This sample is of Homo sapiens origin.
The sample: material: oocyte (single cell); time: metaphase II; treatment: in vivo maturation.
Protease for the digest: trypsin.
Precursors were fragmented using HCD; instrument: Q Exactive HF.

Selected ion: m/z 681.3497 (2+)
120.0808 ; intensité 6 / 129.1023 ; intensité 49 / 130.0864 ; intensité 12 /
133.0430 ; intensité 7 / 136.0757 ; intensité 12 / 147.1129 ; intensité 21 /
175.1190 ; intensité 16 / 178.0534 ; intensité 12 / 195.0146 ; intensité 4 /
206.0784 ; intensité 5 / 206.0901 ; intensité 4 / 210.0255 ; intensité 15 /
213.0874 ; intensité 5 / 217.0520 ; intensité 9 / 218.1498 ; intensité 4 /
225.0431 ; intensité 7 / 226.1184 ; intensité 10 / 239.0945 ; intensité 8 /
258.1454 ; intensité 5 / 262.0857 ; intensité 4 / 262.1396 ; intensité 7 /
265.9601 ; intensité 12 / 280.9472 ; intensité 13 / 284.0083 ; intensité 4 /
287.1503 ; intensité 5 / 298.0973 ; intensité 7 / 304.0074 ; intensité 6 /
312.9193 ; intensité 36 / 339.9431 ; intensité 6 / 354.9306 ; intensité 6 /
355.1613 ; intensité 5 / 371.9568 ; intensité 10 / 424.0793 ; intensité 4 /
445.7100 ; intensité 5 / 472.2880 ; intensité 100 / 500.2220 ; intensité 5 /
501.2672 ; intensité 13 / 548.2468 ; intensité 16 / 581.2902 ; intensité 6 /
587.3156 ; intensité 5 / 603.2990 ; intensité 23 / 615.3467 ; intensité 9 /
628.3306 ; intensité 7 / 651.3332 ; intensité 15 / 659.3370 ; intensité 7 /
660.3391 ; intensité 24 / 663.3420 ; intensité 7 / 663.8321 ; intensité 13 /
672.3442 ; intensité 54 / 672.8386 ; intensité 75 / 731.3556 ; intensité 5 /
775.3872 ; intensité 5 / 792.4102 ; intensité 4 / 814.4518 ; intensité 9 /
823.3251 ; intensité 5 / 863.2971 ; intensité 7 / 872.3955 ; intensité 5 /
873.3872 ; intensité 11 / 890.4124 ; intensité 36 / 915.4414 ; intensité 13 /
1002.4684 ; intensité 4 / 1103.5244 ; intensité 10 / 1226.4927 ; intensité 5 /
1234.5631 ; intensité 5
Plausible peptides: {"FREDARDPVTR": "highly likely"}
Molecular formula: C57H92N20O19; Calculated mass: 1360.6848 Da; Explained intensity: 42%; Bonds covered: 4 of 10; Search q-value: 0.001; Organism: Homo sapiens; Order taken from the database: F1-D4, A5-R6, P8-T10
Peaks accounted for: Imm-F at 120.0808, y1 at 175.1190, internal DP at 213.0874, b2-NH3 at 287.1503, b7^2 at 445.7100, y4 at 472.2880, b4 at 548.2468, y5 at 587.3156, prec-H2O^2 at 672.3442, prec-NH3^2 at 672.8386, b6 at 775.3872, y7 at 814.4518, b7-H2O at 872.3955, b7-NH3 at 873.3872, b7 at 890.4124